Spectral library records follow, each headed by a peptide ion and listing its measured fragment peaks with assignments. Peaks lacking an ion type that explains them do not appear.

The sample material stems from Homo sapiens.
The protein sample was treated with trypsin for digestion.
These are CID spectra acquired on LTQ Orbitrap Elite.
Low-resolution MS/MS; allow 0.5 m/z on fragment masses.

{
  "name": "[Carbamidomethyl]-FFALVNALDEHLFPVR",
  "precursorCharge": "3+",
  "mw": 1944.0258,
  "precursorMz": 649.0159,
  "Mz": [797.9, 705.6, 324.1, 761.9, 423.2, 352.1, 536.3, 506.8, 177.1, 371.1, 714.4, 537.3, 424.3, 631.3, 274.2],
  "int": [1000, 331, 219, 156, 143, 110, 91, 85, 63, 44, 30, 29, 26, 24, 20],
  "assignment": ["y14++", "y12++", "a2", "y13++", "b3", "b2", "b4", "y8++", "a1", "y3", "b12++", "b4 iso1", "b3 iso1", "y5", "y2"]
}
Match confidence: high

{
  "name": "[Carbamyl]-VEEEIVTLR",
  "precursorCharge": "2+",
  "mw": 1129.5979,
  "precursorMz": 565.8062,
  "Mz": [389.2, 742.4, 488.4, 643.4, 288.2, 530.2, 743.4, 601.5, 175.0, 843.5, 390.1, 494.8, 644.4, 489.3, 730.6, 938.5, 844.5, 859.7, 531.2, 956.5, 401.2, 602.6, 939.6, 988.6, 272.3, 143.1, 989.7, 957.5, 731.6],
  "int": [1000, 859, 580, 549, 398, 257, 233, 203, 180, 180, 168, 148, 135, 125, 115, 115, 100, 89, 78, 76, 76, 71, 69, 67, 60, 49, 47, 44, 43],
  "assignment": ["y3", "b6", "y4", "b5", "y2", "b4", "b6 iso1", "y5", "y1", "b7", "y3 iso1", "y8++", "b5 iso1", "y4 iso1", "y6", "b8-H2O", "b7 iso1", "y7", "b4 iso1", "b8", "b3", "y5 iso1", "b8-H2O iso1", "y8", "b2", "b1", "y8 iso1", "b8 iso1", "y6 iso1"]
}
Match confidence: high